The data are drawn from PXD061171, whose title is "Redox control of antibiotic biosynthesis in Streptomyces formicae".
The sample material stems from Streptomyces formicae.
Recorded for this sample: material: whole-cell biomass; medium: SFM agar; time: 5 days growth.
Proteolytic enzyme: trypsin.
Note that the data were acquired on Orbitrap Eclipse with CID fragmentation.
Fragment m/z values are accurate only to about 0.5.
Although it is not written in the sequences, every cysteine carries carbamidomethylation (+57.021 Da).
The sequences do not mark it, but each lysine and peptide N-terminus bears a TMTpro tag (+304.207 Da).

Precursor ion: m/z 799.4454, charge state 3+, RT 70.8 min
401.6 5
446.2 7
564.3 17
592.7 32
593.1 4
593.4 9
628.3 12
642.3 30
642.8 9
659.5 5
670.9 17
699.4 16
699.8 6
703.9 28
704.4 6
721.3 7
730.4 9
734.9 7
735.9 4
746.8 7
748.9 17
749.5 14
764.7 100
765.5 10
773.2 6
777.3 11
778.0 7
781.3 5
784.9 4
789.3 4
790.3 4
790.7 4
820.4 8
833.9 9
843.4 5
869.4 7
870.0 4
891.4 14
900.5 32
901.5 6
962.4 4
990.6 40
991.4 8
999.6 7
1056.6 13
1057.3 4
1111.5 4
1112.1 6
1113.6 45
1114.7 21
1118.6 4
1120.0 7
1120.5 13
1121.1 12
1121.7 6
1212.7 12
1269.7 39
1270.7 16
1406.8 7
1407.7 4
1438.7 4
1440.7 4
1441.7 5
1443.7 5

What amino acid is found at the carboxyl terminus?
Arginine (R)

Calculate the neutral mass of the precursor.
The expression (m/z − 1.00728) × 3 evaluates to 2395.314 Da.

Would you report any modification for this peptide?
Nope.

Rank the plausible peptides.
1. EGETVAVHGVGGVGLATLQAAR (0.99)

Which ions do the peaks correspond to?
b8++ (564.3); b9++ (592.7); b10++ (642.8); y6+ (659.5); b11++ (670.9); b12++ (699.4); y15++ (703.9); b4+ (721.3); y7+ (730.4); b13++ (748.9); b14++ (777.3); b5+ (820.4); b15++ (833.9); y8+ (843.4); b16++ (869.4); b6+ (891.4); y9+ (900.5); y9+ 13C (901.5); b7+ (990.6); b7+ 13C (991.4); y10+ (999.6); y11+ (1056.6); b21++ (1111.5); y12+ (1113.6); y12+ 13C (1114.7); y13+ (1212.7); y14+ (1269.7); y14+ 13C (1270.7); y15+ (1406.8); y15+ 13C (1407.7)

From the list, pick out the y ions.
y6, y7, y8, y9, y10, y11, y12, y13, y14 and y15.

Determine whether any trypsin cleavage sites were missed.
No missed cleavages.

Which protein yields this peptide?
Putative alcohol dehydrogenase (Zinc-binding) (KY5_1574c, A0A291Q4R9), residues 178 to 199.

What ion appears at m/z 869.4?
m/z 869.4 is identified as b16++, representing the first 16 residues (EGETVAVHGVGGVGLA), charge 2+.